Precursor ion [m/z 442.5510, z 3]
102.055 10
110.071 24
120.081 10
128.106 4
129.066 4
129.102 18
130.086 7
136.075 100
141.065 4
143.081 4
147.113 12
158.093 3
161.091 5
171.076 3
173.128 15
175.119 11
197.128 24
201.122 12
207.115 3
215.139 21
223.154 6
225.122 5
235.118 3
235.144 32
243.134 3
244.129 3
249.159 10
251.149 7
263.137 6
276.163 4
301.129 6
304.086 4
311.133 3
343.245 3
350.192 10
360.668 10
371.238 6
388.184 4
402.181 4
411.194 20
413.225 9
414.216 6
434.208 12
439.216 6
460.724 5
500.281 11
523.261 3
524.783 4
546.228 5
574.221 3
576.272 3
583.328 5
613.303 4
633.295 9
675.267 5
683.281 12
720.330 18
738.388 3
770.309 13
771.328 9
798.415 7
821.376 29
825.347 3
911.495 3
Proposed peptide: ELYVTSGHYEK (confident, 99%)
PTMs: none
Formula: C60H88N14O20
Theoretical neutral mass: 1324.6299 Da
Error: +0.9 ppm
Intensity explained: 60%
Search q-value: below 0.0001
From protein: Threonine--tRNA ligase (thrS, A0ABY0UK07)
Order not shown by the fragments: E1-L2, Y9-E10
Peak assignments:
102.055	a1
110.071	immonium H
129.102	y1-H2O
130.086	y1-NH3
136.075	immonium Y
147.113	y1
173.128	internal VT-CO
201.122	internal VT
215.139	a2
225.122	b2-H2O
235.144	internal YV-CO
243.134	b2
263.137	internal YV
301.129	internal HY
360.668	y6++
388.184	b3-H2O
402.181	y7-H2O++
411.194	y7++
439.216	y3
460.724	y8++
576.272	y4
633.295	y5
720.330	y6
821.376	y7

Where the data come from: The sample analysed here came from Maribacter sp. MAR_2009_72. The sample: strain: MAR_2009_72 (DSM 29384); material: cells; medium: HaHa_100V with 0.3 g/L casamino acids; treatment: galactose; dose: 2 g/L; time: harvest at OD600 0.25. The digest was prepared with trypsin. Spectra from Q Exactive HF, fragmentation method HCD.